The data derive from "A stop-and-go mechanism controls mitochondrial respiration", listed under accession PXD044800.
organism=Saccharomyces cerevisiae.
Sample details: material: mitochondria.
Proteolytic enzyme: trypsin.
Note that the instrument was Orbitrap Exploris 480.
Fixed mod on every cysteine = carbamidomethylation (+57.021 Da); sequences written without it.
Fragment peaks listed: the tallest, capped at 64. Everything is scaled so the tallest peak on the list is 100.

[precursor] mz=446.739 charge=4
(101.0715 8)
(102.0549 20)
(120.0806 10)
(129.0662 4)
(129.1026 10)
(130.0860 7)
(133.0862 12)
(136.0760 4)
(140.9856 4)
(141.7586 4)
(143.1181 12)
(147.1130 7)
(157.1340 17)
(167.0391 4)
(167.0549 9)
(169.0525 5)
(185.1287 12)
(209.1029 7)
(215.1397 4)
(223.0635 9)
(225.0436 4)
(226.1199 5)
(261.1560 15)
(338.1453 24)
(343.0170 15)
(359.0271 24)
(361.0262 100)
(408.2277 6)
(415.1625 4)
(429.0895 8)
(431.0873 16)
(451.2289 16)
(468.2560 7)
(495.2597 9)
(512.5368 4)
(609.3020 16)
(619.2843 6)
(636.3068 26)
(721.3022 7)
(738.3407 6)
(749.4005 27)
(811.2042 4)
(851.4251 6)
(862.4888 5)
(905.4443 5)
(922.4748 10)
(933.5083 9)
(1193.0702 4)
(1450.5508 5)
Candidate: AHEIQGIIALENSFNK [99%]
Molecular formula: C79H126N22O25 | Matched intensity: 52% | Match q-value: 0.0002 | Organism: Saccharomyces cerevisiae
Annotated peaks:
Imm-Q	101.0715
Imm-E	102.0549
Imm-F	120.0806
y1-H2O	129.1026
y1-NH3	130.0860
y1	147.1130
int(IA-CO)	157.1340
int(IA)	185.1287
b2	209.1029
b4++	226.1199
y2	261.1560
b3	338.1453
y3	408.2277
b4	451.2289
y4	495.2597
y5	609.3020
b6-NH3	619.2843
b6	636.3068
y6-NH3	721.3022
y6	738.3407
b7	749.4005
y7	851.4251
b8	862.4888
y8-NH3	905.4443
y8	922.4748
b9	933.5083